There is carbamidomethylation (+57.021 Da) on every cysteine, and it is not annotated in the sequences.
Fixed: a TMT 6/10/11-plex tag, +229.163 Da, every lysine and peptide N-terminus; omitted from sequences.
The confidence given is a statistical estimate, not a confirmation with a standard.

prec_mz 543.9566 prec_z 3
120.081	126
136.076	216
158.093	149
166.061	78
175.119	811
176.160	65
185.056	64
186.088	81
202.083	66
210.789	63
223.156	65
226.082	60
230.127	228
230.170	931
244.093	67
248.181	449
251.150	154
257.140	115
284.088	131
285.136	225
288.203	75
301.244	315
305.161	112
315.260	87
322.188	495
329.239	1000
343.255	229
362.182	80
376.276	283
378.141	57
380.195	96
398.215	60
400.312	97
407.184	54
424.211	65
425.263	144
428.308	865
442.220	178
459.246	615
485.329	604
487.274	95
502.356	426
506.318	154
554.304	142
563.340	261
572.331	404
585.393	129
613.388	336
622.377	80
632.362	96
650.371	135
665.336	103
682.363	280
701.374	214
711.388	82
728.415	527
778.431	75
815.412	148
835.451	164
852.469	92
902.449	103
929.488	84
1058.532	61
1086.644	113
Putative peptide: VVGQDSNEIHFR - 0.99
Mods: only the fixed ones
Monoisotopic mass: 1628.8474 Da
Mass error: +0.4 ppm
Explained intensity: 68%
Bonds covered: 11 of 11
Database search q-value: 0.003
Neutral mass: 1628.848 Da
Order not fixed by the main ion series: none
Fragment matches:
120.081: imm. F
158.093: y1-NH3
175.119: y1
186.088: int GQ
202.083: int SN
223.156: int IH-CO
230.127: y3^2
230.170: intact tag
244.093: int QD
251.150: int IH
257.140: int HF-CO
285.136: int HF
301.244: a1
305.161: y2-NH3
322.188: y2
329.239: b1
362.182: int EIH-H2O
380.195: int EIH
400.312: a2
428.308: b2
442.220: y3-NH3
459.246: y3
485.329: b3
572.331: y4
585.393: a4
613.388: b4
701.374: y5
711.388: b5-NH3
728.415: b5
815.412: y6
902.449: y7
929.488: b7
1058.532: b8

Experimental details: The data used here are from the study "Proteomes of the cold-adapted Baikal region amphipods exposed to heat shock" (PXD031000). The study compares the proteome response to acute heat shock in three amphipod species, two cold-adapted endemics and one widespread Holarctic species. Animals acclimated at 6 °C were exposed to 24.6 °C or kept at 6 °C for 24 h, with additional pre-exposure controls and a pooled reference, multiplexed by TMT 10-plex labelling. The sample: organism: Eulimnogammarus cyaneus; material: whole body; mixed conditions: heat shock (24.6 °C, 24 h), control 6 °C before and after exposition, pooled reference. Protein cleavage by trypsin. The instrument in this experiment was Q Exactive. Multiply charged fragments may be listed at their singly charged m/z, since the data were charge-deconvoluted.